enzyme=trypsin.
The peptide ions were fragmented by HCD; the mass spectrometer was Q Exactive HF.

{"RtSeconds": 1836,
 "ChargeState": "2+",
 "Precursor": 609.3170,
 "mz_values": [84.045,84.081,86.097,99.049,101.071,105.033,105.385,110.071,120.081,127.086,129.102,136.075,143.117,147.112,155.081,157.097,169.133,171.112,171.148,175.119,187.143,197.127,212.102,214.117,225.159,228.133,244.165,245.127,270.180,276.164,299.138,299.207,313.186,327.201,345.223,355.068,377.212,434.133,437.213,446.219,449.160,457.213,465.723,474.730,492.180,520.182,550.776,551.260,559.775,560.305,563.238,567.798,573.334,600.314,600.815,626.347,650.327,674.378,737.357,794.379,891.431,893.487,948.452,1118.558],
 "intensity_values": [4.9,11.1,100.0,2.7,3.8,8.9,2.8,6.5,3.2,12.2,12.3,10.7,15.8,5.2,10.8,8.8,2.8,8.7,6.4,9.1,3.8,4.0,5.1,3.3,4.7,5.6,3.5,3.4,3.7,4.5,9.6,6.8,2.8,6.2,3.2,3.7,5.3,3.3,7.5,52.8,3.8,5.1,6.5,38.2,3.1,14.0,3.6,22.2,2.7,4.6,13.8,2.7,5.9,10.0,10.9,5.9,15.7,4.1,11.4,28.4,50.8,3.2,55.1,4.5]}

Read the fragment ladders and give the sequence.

Precursor record: m/z 609.3170 | charge 2+ | neutral mass 1216.619 Da.

The y ions, taken from the C-terminus, build up from water plus a proton (19.018):
y1 175.119: +156.101 = R
y2 276.164: +101.045 = T
y3 377.212: +101.048 = T
y4 551.260: +174.048 = C(+71.04)
y5 650.327: +99.067 = V
y6 737.357: +87.030 = S
y7 794.379: +57.022 = G
y8 891.431: +97.052 = P
y9 948.452: +57.021 = G
y11 1118.558: +170.106 = a gap that may be A + V, or G + L/I (this step gives no order)
The whole peptide (MH+) lies 99.07 above the last y ion, matching V

b ions in order from the N-terminus, measured from a proton (1.007):
b? 157.097: +156.090 = a gap that may be R, or G + V (this step gives no order)
b? 270.180: +113.083 = L/I
b? 327.201: +57.021 = G

Across the two ladders, b 157.097 to the complement of y 1118.558: 57.02 = G

Match = VGIGPGSVC[Propionamide]TTR, mass (calc.) = 1216.623 Da. The ladders do not distinguish L from I.

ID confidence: 0.99
Fragment ions:
175.119	y1
276.164	y2
377.212	y3
551.260	y4
650.327	y5
737.357	y6
794.379	y7
891.431	y8
446.219	y8^2
948.452	y9
474.730	y9^2
1118.558	y11
157.097	b2
270.180	b3
327.201	b4
437.213	y8-H2O^2
465.723	y9-H2O^2
550.776	y11-H2O^2
129.102	a2
299.207	a4
600.314	parent-H2O^2
127.086	GP-CO internal
143.117	GI-CO internal
155.081	GP internal
171.112	GI internal
212.102	GPG internal
228.133	GIG internal
86.097	L/I immonium
600.815	parent-H2O^2 13C